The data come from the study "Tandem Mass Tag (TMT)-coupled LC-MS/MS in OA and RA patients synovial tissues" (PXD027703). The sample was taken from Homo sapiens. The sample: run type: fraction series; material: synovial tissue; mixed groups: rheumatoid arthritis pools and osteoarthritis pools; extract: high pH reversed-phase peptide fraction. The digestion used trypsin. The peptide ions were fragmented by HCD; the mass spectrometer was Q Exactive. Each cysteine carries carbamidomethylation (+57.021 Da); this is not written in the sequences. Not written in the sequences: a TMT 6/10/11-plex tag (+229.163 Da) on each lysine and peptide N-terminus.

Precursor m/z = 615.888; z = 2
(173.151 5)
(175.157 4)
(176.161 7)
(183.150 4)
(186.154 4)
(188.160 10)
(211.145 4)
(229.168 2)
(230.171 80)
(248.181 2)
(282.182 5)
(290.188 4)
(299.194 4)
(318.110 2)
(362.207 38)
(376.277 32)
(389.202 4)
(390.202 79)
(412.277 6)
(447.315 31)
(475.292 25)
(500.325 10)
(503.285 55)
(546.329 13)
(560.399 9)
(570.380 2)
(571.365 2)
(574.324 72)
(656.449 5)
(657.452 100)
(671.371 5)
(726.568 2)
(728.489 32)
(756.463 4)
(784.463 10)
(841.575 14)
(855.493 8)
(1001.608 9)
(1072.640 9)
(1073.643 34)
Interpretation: SAWPLAK
How sure: weak
Next best: MAAAPALK (very weak); MAAAPLAK (very weak)
Neutral mass: 1229.761 Da
Labelled peaks under the best match:
- cleaved tag, 230.171
- internal PLA, 282.182
- y1, 376.277
- y2, 447.315
- a3, 546.329
- y3, 560.399
- b3, 574.324
- y4, 657.452
- b4, 671.371
- a5, 756.463
- b5, 784.463
- b6, 855.493